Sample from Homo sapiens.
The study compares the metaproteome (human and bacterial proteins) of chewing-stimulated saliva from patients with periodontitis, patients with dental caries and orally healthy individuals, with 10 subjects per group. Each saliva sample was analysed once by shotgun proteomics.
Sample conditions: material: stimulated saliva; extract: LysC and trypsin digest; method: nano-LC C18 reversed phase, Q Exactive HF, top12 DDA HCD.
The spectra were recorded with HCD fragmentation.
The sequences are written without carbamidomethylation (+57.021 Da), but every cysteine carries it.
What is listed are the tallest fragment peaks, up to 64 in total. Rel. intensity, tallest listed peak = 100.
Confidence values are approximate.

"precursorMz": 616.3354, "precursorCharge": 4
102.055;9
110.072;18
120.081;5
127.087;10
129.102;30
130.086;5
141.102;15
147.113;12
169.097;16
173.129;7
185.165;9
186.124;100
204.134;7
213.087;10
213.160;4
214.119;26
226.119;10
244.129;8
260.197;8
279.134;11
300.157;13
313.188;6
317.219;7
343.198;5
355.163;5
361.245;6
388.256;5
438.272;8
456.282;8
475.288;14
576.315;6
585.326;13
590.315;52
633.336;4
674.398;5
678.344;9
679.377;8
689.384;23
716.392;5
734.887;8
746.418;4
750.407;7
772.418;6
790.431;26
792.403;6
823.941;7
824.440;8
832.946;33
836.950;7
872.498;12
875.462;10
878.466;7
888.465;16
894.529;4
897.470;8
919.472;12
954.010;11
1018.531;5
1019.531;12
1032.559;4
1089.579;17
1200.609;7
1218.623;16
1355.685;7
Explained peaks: 147.113 y1; 260.197 y2; 361.245 y3; 475.288 y4; 590.315 y5; 689.384 y6; 790.431 y7; 919.472 y8; 1032.559 y9; 1089.579 y10; 1218.623 y11; 1355.685 y12; 678.344 y12²⁺; 734.887 y13²⁺; 832.946 y15²⁺; 897.470 y16²⁺; 954.010 y17²⁺; 750.407 y20³⁺; 214.119 b2; 313.188 b3; 836.950 b15²⁺; 129.102 y1-H2O; 130.086 y1-NH3; 1200.609 y11-H2O; 823.941 y15-H2O²⁺; 824.440 y15-NH3²⁺; 888.465 y16-H2O²⁺; 878.466 b8-NH3; 186.124 a2; 185.165 internal VL-CO; 213.160 internal VL; 244.129 internal DK; 300.157 internal EGL; 343.198 internal VDK; 456.282 internal VDKL; 576.315 internal PVLHE; 633.336 internal PVLHEG; 102.055 imm(E); 110.072 imm(H)
ID: NVVDKLEPVLHEGLETVDNTLK - very strong, 99%
Modifications: none | Mass error: +2.5 ppm | Share of listed intensity explained: 74% | From protein: BPI fold-containing family A member 2 (BPIFA2, Q96DR5) | Location: 31-52 | Taxon: Homo sapiens